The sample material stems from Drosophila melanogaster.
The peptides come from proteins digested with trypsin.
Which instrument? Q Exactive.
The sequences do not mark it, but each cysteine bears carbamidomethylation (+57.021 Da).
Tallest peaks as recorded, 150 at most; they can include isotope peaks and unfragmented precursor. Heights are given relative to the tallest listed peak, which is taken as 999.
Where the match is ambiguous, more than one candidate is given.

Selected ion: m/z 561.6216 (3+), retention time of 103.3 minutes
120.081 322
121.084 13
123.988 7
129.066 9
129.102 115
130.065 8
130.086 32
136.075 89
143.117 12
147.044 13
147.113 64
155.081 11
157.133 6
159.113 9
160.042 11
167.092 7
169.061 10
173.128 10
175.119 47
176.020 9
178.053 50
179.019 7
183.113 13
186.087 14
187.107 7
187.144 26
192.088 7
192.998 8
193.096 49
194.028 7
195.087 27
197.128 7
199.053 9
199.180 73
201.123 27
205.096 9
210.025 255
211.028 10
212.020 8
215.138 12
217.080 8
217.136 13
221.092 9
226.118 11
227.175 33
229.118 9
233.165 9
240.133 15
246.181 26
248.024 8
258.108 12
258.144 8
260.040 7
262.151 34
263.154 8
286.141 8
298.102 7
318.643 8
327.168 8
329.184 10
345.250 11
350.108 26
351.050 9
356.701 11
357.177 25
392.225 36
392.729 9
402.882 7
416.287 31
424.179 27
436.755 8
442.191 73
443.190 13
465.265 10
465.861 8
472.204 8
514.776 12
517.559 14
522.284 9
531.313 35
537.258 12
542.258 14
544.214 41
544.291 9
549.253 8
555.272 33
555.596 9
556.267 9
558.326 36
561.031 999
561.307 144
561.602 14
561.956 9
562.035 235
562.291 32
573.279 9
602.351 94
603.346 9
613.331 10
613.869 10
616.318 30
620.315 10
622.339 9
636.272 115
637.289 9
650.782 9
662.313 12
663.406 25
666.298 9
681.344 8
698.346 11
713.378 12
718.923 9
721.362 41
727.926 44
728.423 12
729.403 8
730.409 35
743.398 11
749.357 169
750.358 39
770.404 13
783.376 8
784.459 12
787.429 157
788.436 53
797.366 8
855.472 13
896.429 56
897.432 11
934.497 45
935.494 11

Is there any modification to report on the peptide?
No, none.

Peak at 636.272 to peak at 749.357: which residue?
The match is leucine or isoleucine (L/I): gap 113.085, residue mass 113.084.

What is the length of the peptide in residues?
Number of residues: 17.

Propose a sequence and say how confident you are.
GHPGATDLFGQADAVVK
Estimated confidence: 0.99

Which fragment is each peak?
120.081 is imm. F | 121.084 is imm. F+i | 129.066 is GA internal | 129.102 is y_1-H2O | 130.086 is y_1-NH3 | 147.113 is y_1 | 155.081 is PG internal | 167.092 is a_2 | 173.128 is y_3^2 | 186.087 is GQ internal | 195.087 is b_2 | 201.123 is DL-CO internal | 205.096 is FG internal | 217.080 is TD internal | 226.118 is PGA internal | 229.118 is DL internal | 246.181 is y_2 | 258.108 is ADA internal | 286.141 is DAV internal | 318.643 is b_7^2 | 327.168 is PGAT internal | 345.250 is y_3 | 356.701 is y_7-H2O^2 | 357.177 is ADAV internal | 416.287 is y_4 | 442.191 is PGATD internal | 531.313 is y_5 | 602.351 is y_6 | 636.272 is b_7 | 713.378 is y_7-NH3 | 721.362 is a_8 | 730.409 is y_7 | 749.357 is b_8 | 750.358 is b_8+i | 770.404 is y_8-NH3 | 787.429 is y_8 | 788.436 is y_8+i | 896.429 is b_9 | 897.432 is b_9+i | 934.497 is y_9 | 935.494 is y_9+i

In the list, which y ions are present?
y1, y2, y3, y4, y5, y6, y7, y8 and y9.

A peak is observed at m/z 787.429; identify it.
At m/z 787.429 the ion is y_8, which denotes the last 8 residues (GQADAVVK), charge 1+.

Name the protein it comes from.
Coatomer subunit alpha (alphaCOP, O77285), residues 185 to 201.